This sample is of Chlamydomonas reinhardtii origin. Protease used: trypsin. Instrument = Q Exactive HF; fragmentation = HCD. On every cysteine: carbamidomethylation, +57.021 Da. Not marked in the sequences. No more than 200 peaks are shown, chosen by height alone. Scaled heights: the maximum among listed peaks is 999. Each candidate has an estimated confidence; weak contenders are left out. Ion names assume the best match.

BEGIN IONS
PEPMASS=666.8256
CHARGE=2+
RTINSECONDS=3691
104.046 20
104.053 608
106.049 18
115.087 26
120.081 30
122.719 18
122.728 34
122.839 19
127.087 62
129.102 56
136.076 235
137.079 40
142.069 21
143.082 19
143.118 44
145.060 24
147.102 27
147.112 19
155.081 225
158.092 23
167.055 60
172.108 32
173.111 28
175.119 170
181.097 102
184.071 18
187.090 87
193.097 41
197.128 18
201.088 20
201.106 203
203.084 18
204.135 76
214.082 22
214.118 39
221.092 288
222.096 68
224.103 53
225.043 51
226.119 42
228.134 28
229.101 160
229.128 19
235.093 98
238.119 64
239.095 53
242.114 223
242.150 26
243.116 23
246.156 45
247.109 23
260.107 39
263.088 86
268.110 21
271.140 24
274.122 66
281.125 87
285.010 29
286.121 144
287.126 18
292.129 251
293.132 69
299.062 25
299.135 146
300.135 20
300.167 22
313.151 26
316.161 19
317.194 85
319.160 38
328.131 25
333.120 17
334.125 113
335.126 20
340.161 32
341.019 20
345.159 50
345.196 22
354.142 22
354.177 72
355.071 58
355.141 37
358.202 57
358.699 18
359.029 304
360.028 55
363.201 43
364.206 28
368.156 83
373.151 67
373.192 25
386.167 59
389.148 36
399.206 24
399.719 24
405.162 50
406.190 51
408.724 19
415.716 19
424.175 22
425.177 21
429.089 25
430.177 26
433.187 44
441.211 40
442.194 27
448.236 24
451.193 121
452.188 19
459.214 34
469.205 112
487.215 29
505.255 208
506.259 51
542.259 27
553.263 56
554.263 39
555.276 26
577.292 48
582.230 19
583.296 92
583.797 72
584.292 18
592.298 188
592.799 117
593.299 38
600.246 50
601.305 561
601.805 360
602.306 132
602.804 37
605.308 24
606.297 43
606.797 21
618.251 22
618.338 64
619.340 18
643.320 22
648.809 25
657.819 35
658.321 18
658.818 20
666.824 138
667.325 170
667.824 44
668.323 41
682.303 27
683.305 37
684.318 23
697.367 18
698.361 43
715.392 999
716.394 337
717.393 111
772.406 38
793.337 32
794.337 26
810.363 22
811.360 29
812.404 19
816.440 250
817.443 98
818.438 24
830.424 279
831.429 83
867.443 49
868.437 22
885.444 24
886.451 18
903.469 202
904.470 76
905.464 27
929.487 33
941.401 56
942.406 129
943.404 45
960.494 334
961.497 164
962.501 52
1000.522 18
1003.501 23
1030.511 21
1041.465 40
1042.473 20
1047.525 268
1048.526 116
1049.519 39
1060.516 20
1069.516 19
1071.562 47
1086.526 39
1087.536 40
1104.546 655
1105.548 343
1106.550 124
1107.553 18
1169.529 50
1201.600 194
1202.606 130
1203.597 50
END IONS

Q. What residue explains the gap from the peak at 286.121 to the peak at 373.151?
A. The step is 87.030; serine (S) has residue mass 87.032 and matches it.

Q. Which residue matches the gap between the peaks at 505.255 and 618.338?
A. The match is leucine or isoleucine (L/I): gap 113.083, residue mass 113.084.

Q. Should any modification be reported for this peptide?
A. No reportable modification.

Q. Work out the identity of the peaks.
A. y1 +R 175.12, y2 +A 246.16, y3 +A 317.19, y4 +M 448.24, y5 +G 505.26, y6 +L 618.34, y7 +P 715.39, y7^2 358.20, y8 +T 816.44, y8^2 408.72, y9 +S 903.47, y10 +G 960.49, y11 +S 1047.53, y12 +G 1104.55, y13 +P 1201.60, y13^2 601.31, b2 +MP 229.10, b3 +G 286.12, b4 +S 373.15, b5 +G 430.18, b7 +ST 618.25, y1-NH3 158.09, y2-NH3 229.13, y3-NH3 300.17, y7-NH3 698.36, y8-H2O^2 399.72, y12-H2O 1086.53, y13-H2O^2 592.30, b3-H2O 268.11, b4-H2O 355.14, b7-H2O 600.25, a2 201.11, a4 345.16, prec-H2O^2 657.82, prec^2 666.82, int. AA-CO 115.09, int. PG-CO 127.09, int. AA 143.08, int. GS 145.06, int. PG 155.08, int. MA 203.08, int. PGS-H2O 224.10, int. PGS 242.11, int. GMA 260.11, int. MAA 274.12, int. PGSG 299.14, int. LGMA 373.19, int. PGSGS 386.17, int. PLGM 399.21, int. PGSGST 487.22, M immonium 104.05, int. PGS iso1 243.12, b3 iso1 287.13, int. PGSG iso1 300.14, y5 iso1 506.26, y13-H2O^2 iso1 592.80, y13-H2O^2 iso2 593.30, y13^2 iso1 601.81, y13^2 iso2 602.31, y13^2 iso3 602.80, y6 iso1 619.34, prec-H2O^2 iso1 658.32, prec-H2O^2 iso2 658.82, prec^2 iso1 667.33, prec^2 iso2 667.82, prec^2 iso3 668.32, y7 iso1 716.39, y7 iso2 717.39, y8 iso1 817.44, y9 iso1 904.47, y10 iso1 961.50, y10 iso2 962.50, y11 iso1 1048.53, y12-H2O iso1 1087.54, y12 iso1 1105.55, y12 iso2 1106.55, y12 iso3 1107.55

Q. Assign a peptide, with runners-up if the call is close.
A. MPGSGSTPLGMAAR
Est. probability: 99%
Alternatives: none in contention
Another precursor seems to contribute: MMAAVPQSELEK, 2+, precursor 667.33. Ions: y1 147.11, b2 263.09, b3 334.13, b4 405.16, y7 830.42, y10 1071.56, y11 1202.61